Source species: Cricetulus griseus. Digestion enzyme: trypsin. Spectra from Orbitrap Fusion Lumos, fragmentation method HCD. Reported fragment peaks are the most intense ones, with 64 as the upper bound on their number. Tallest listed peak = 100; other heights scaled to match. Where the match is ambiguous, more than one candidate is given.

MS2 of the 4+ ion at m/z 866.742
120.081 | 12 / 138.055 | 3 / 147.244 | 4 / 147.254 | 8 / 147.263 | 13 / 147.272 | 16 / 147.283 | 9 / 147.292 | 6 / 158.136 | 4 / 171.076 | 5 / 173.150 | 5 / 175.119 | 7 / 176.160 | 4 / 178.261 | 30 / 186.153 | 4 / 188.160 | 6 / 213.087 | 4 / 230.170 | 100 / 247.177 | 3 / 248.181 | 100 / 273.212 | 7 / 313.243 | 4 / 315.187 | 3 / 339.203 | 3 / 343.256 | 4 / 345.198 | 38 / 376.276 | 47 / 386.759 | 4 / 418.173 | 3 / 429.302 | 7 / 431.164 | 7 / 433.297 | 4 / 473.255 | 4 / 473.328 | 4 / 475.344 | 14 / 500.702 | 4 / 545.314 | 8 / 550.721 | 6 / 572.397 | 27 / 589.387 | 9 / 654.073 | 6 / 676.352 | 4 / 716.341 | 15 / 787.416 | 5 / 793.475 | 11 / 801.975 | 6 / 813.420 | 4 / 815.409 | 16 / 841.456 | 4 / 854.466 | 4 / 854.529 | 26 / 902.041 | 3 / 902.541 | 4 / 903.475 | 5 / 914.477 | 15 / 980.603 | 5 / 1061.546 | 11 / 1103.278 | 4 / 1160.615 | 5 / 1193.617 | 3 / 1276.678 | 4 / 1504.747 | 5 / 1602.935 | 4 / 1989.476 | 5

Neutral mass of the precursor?
3462.939 Da. Working: subtract the proton mass 1.00728 from the m/z, then multiply by 4.

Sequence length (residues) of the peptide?
22 residues in total.

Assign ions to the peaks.
tag ion: 230.170
y1: 376.276
b1: 345.198
y3: 572.397
y6: 854.529
b5: 815.409
b6: 914.477
b4: 716.341
y2: 475.344
imm. F: 120.081
b7: 1061.546
y11(3+): 654.073
y10(2+): 801.975
b8: 1160.615
y11(2+): 980.603
a5: 787.416
b11: 1504.747
b2: 473.255
y10: 1602.935

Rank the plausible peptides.
[+229.1629]-N[+0.9840]QENVVFVQTDK[+229.1629]PMYK[+229.1629]PGQPVK[+229.1629] (prob. 0.99)